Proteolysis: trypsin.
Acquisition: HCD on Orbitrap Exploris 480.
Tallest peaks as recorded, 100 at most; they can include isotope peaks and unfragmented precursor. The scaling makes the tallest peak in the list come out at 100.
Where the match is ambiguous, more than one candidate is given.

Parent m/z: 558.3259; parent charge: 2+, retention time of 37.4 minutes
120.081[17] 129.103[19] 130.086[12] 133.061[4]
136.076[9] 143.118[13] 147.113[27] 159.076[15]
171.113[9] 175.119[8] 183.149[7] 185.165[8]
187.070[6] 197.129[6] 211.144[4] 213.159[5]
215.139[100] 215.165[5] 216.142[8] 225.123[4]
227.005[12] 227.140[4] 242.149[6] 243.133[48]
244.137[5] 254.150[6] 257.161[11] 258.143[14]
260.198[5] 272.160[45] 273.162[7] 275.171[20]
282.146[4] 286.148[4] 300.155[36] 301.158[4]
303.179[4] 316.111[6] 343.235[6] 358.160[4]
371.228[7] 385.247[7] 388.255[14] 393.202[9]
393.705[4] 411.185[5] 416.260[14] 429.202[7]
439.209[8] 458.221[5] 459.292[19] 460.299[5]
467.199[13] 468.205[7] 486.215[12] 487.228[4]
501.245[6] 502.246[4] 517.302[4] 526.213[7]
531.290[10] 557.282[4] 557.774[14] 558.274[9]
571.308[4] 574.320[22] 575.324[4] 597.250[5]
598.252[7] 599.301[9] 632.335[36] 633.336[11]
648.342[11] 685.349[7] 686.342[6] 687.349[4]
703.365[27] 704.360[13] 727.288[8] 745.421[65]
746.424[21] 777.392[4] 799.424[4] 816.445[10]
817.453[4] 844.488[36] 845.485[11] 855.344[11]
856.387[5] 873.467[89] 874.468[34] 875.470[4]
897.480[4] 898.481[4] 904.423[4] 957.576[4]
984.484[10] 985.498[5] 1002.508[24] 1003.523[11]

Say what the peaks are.
175.119 y1 +R
303.179 y2 +Q
416.260 y3 +I
531.290 y4 +D
632.335 y5 +T
745.421 y6 +L
844.488 y7 +V
957.576 y8 +L
159.076 b2 +TG
272.160 b3 +L
371.228 b4 +V
286.148 y2-NH3
254.150 b3-H2O
343.235 a4
458.221 internal TDIQ
273.162 b3 iso1
633.336 y5 iso1
746.424 y6 iso1
845.485 y7 iso1

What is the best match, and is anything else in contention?
TGLVLTDIQR
Confidence in the match: very strong, 99%
Another precursor seems to contribute: LEGLEDALQK [z=2] - y1 147.113, b2 243.133, y2 275.171, b3 300.155, y3 388.255, y4 459.292, y5 574.320, y6 703.365, y7 816.445, y8 873.467, y9 1002.508